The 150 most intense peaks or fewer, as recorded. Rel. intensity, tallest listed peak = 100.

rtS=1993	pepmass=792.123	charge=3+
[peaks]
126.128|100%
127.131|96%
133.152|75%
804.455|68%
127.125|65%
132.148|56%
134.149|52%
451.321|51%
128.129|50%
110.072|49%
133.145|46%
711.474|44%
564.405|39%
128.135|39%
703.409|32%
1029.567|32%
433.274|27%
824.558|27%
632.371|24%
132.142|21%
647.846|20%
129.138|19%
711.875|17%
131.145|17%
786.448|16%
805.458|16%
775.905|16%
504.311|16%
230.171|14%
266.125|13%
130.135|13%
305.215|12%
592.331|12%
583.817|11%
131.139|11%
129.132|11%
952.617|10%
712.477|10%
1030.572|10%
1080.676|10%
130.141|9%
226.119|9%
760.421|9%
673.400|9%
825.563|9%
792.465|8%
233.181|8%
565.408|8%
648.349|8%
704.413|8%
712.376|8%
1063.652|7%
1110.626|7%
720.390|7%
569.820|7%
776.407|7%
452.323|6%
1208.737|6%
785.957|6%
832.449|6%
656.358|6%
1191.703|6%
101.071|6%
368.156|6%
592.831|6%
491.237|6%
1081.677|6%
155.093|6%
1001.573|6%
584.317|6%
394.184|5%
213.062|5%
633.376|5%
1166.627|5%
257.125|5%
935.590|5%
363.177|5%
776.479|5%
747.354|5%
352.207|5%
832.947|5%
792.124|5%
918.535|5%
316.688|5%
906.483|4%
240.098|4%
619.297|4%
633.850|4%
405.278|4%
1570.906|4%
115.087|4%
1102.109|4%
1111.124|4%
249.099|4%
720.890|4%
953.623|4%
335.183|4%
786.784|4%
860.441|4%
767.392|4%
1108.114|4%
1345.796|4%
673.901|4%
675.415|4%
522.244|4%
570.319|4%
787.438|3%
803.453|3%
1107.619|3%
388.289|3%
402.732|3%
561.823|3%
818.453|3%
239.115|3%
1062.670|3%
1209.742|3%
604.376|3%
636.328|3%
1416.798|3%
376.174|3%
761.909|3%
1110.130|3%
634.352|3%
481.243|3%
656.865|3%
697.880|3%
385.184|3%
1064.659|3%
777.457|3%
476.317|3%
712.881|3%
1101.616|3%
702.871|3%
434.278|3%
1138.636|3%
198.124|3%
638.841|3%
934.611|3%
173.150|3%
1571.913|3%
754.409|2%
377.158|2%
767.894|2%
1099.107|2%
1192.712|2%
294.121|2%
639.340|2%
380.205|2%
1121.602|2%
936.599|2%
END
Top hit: [TMTpro]-QAQATPQHQQQLFLK[TMTpro] 99%
Theoretical neutral mass: 2373.3414 Da; Share of listed intensity explained: 86%; Backbone bonds with an ion: 13 of 14; Observed mass: 2373.347 Da; Order taken from the database: P6-Q7
Fragment annotation: imm(Q) at 101.071, imm(H) at 110.072, tag reporter at 126.128, tag reporter at 127.125, tag reporter at 127.131, tag reporter at 128.129, tag reporter at 128.135, tag reporter at 129.132, tag reporter at 129.138, tag reporter at 130.135, tag reporter at 130.141, tag reporter at 131.139, tag reporter at 131.145, tag reporter at 132.142, tag reporter at 132.148, tag reporter at 133.145, tag reporter at 133.152, tag reporter at 134.149, int. PQ-CO at 198.124, int. PQ at 226.119, int. QQ at 257.125, int. QH at 266.125, intact tag at 305.215, int. PQH at 363.177, int. QQQ at 385.184, int. QHQ at 394.184, a1 at 405.278, b1 at 433.274, b1 isotope at 434.278, y1 at 451.321, y1 isotope at 452.323, a2 at 476.317, int. PQHQ at 491.237, b2 at 504.311, int. QHQQ at 522.244, y2 at 564.405, y2 isotope at 565.408, b8 2+ at 583.817, b8 2+ isotope at 584.317, a3 at 604.376, int. PQHQQ at 619.297, b3 at 632.371, b3 isotope at 633.376, b9-H2O 2+ at 638.841, b9-H2O 2+ isotope at 639.340, b9 2+ at 647.846, b9 2+ isotope at 648.349, y8 2+ at 673.400, y8 2+ isotope at 673.901, a4 at 675.415, b10-H2O 2+ at 702.871, b4 at 703.409, b4 isotope at 704.413, y3 at 711.474, b10 2+ at 711.875, b10 2+ isotope at 712.376, y3 isotope at 712.477, b10 2+ 2nd isotope at 712.881, int. PQHQQQ at 747.354, b11-NH3 2+ at 767.392, b11-NH3 2+ isotope at 767.894, b11 2+ at 775.905, b11 2+ isotope at 776.407, y10 2+ at 785.957, precursor-NH3 3+ at 786.448, precursor-NH3 3+ isotope at 786.784, precursor 3+ at 792.124, precursor 3+ isotope at 792.465, b5 at 804.455, b5 isotope at 805.458, y4 at 824.558, y4 isotope at 825.563, b12 2+ at 832.449, b12 2+ isotope at 832.947, y5-NH3 at 935.590, y5-NH3 isotope at 936.599, y5 at 952.617, y5 isotope at 953.623, a7 at 1001.573, b7 at 1029.567, b7 isotope at 1030.572, y6-NH3 at 1063.652, y6-NH3 isotope at 1064.659, y6 at 1080.676, y6 isotope at 1081.677, a8 at 1138.636, b8 at 1166.627, y7-NH3 at 1191.703, y7-NH3 isotope at 1192.712, y7 at 1208.737, y7 isotope at 1209.742, y8 at 1345.796, y10 at 1570.906, y10 isotope at 1571.913

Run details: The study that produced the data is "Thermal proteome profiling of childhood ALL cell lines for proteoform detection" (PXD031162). The material is from Homo sapiens. Experimental condition: material: cells; health: childhood B cell precursor acute lymphoblastic leukemia; extract: soluble protein after heat treatment; fraction: 56. Digestion enzyme: trypsin. The measurements used Q Exactive HF as the mass spectrometer and HCD for fragmentation.